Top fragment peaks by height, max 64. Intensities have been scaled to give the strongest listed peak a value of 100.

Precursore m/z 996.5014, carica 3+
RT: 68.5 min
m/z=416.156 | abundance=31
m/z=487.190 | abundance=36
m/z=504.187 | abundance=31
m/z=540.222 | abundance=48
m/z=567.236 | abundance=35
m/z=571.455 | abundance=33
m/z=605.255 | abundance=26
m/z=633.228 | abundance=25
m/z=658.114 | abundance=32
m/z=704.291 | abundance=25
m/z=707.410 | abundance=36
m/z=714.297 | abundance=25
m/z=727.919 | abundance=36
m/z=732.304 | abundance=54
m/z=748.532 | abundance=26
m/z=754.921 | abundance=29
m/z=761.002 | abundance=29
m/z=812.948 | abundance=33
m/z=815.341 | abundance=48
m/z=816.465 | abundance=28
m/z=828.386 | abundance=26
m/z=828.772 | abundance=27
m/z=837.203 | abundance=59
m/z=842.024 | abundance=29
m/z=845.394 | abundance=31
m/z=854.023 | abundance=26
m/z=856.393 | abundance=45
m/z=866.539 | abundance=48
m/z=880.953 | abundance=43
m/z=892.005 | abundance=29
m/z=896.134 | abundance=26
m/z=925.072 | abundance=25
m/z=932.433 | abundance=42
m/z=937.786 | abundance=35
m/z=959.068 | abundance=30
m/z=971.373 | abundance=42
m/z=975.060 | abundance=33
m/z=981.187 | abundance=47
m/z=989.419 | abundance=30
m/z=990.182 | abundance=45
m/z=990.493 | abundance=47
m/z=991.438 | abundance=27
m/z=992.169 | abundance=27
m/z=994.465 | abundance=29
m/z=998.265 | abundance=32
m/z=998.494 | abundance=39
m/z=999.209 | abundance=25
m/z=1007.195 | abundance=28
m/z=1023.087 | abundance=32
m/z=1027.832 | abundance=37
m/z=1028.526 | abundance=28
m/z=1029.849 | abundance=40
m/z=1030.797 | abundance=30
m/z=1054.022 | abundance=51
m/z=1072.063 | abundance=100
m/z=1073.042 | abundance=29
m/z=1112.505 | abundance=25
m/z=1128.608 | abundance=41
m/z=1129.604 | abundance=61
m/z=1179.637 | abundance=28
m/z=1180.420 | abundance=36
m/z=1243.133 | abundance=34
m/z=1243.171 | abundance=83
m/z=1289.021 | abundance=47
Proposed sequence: SESEAEVLSPVVSVFVPPRNSLSGDGNSK
Confidence: low
Ions assigned: y17++ 880.953; y20++ 1028.526; y21++ 1072.063; y22++ 1128.608; b5+ 504.187; b6+ 633.228; b7+ 732.304; b8+ 845.394; b9+ 932.433; b7-H2O+ 714.297; b20-NH3++ 1054.022; p-H2O+++ 990.493

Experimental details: Sample origin: Bos taurus. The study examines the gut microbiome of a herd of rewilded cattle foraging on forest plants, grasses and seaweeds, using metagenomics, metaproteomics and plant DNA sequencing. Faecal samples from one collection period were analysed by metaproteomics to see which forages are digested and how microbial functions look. Recorded for this sample: material: feces; setting: rewilded free-ranging herd, forest and coastal foraging; extract: microbial cell protein, in-gel tryptic digest. For digestion, trypsin was used. Instrument = timsTOF Pro.